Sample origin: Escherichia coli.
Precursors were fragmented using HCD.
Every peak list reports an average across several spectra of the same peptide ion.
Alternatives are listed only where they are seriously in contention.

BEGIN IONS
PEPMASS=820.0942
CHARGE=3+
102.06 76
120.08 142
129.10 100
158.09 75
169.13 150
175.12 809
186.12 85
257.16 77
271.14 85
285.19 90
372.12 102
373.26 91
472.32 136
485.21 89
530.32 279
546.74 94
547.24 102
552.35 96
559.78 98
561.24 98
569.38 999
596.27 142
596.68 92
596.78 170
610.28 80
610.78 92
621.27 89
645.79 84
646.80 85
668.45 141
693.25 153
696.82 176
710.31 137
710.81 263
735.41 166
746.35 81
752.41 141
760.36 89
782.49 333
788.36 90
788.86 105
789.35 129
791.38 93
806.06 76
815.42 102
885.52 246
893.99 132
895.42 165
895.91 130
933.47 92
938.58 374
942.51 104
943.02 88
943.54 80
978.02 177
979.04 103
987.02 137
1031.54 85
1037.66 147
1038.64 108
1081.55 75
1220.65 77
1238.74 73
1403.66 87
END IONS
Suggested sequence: C(sulf)DLIADGIIGAVAEVGVNVPVVVR
Reliability: 90%
Calculated mass: 2457.2607 Da; Share of listed intensity explained: 36%; Bond coverage: 7 of 23; From protein: Succinate--CoA ligase [ADP-forming] subunit beta (sucC, P0A836); Residues: 325-348; Organism: Escherichia coli; Residues whose order the peaks leave open: C1-V15, G16-V17
Ions assigned:
102.06: immonium E
158.09: y(1)-NH3
175.12: y(1)
257.16: y(2)-NH3
271.14: GVN internal
285.19: y(5)++
373.26: y(3)
472.32: y(4)
552.35: y(5)-NH3
569.38: y(5)
668.45: y(6)
782.49: y(7)
938.58: y(9)